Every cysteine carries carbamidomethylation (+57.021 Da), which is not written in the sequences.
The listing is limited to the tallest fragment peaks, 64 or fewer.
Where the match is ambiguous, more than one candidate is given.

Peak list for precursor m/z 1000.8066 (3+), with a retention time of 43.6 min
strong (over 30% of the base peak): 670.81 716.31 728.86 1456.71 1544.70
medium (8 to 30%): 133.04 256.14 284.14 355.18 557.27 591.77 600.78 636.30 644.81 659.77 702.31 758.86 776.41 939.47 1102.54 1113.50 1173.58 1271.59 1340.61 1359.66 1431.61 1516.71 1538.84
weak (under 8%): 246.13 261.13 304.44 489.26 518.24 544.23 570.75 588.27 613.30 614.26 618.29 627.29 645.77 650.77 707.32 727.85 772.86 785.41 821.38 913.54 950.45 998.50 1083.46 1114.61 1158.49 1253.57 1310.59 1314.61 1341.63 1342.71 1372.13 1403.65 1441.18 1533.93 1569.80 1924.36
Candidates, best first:
1. IPERSGAGTEDSACIPWAYYSTVDQVK, probability 90%
Mods: only the fixed ones
Chemical formula: C131H198N34O45S
Mass error: +0.3 ppm
Share of listed intensity explained: 69%
Bond coverage: 12 of 26
Protein match: Ceruloplasmin (CP, P00450)
Residues the ladder does not order: I1-E10, S21-V23, D24-K27
Peaks accounted for: C(cam) immonium (133.04) | internal PW-CO (256.14) | internal PW (284.14) | internal PWA (355.18) | y4 (489.26) | internal PWAY (518.24) | b11 2+ (557.27) | b12-H2O 2+ (591.77) | b12 2+ (600.78) | b13-H2O 2+ (627.29) | b13 2+ (636.30) | b14-H2O 2+ (707.32) | b14 2+ (716.31) | y12 2+ (728.86) | b15 2+ (772.86) | y7 (776.41) | y13 2+ (785.41) | b16 2+ (821.38) | y8 (939.47) | b10 (998.50) | y9 (1102.54) | y10 (1173.58) | b13-H2O (1253.57) | b13 (1271.59) | y11-H2O (1341.63) | y11 (1359.66) | b14 (1431.61) | y12 (1456.71) | a15 (1516.71) | b15 (1544.70) | y13 (1569.80)

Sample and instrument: Sample from Homo sapiens. The sample was digested using trypsin. Dissociation method: HCD.